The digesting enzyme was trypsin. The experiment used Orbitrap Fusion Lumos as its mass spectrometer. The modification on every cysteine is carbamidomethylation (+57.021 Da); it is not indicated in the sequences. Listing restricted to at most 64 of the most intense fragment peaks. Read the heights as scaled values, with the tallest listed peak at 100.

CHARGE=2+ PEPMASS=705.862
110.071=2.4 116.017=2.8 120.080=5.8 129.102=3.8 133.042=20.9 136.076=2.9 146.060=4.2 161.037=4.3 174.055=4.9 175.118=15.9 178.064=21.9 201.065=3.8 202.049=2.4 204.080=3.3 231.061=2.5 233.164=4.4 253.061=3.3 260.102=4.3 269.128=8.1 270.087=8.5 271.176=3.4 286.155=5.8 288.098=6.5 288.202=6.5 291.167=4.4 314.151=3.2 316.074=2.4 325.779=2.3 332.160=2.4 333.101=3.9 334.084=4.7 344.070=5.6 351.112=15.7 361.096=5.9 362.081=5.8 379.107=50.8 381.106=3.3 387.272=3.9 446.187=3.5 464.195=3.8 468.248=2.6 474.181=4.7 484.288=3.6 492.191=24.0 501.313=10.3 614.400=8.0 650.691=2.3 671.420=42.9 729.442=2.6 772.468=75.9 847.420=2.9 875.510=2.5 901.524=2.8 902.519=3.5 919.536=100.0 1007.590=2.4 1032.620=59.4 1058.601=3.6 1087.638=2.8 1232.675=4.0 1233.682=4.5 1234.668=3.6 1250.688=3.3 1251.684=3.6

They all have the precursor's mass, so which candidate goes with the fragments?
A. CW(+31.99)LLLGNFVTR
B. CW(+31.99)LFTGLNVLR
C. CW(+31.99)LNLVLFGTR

Answer: B (CW(+31.99)LFTGLNVLR). Series b and y, matched ions: 6 for A, 12 for B and 6 for C.

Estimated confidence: high, 90%
Fragment matches:
imm F: 120.080
a1+: 133.042
y1+: 175.118
y2-NH3+: 271.176
y2+: 288.202
int. W(+31.99)L: 332.160
a2+: 351.112
b2-H2O+: 361.096
b2+: 379.107
y3+: 387.272
a3+: 464.195
b3-H2O+: 474.181
y4-NH3+: 484.288
b3+: 492.191
y4+: 501.313
y5+: 614.400
y6+: 671.420
y7+: 772.468
y8-H2O+: 901.524
y8+: 919.536
y9+: 1032.620
y10-H2O+: 1232.675
y10-H2O+ isotope: 1233.682
y10+: 1250.688
y10+ isotope: 1251.684